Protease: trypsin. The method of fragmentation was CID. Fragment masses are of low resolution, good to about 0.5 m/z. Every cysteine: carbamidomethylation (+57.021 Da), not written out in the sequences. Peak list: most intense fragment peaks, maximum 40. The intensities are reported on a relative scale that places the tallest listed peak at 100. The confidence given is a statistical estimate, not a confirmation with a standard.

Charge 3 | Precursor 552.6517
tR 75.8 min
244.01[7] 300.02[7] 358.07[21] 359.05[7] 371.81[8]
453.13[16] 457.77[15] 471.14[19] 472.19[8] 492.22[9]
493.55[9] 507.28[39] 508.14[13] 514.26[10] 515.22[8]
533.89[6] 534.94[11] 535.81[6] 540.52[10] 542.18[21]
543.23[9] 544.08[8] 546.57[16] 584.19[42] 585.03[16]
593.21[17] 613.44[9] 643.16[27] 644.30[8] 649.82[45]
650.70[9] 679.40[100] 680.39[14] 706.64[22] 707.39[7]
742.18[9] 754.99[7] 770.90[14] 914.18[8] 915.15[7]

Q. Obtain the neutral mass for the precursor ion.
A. Mass (neutral) 1654.933 Da, computed as (m/z − 1.00728) × 3.

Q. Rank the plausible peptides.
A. LLNESLMLVTALNPK (confident, 99%)

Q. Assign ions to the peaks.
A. 649.82 = b12^2, 584.19 = b11-H2O^2, 507.28 = b9^2, 643.16 = y6, 358.07 = y3, 542.18 = y5, 471.14 = y4, 593.21 = b11^2, 453.13 = b4-NH3 or y4-H2O, 546.57 = precursor-H2O^3, 457.77 = b8^2, 543.23 = y5 iso1, 493.55 = y9^2, 742.18 = y7, 644.30 = y6 iso1, 371.81 = y7^2, 472.19 = y4 iso1, 359.05 = y3 iso1, 244.01 = y2

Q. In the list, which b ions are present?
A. b8, b9, b11 and b12.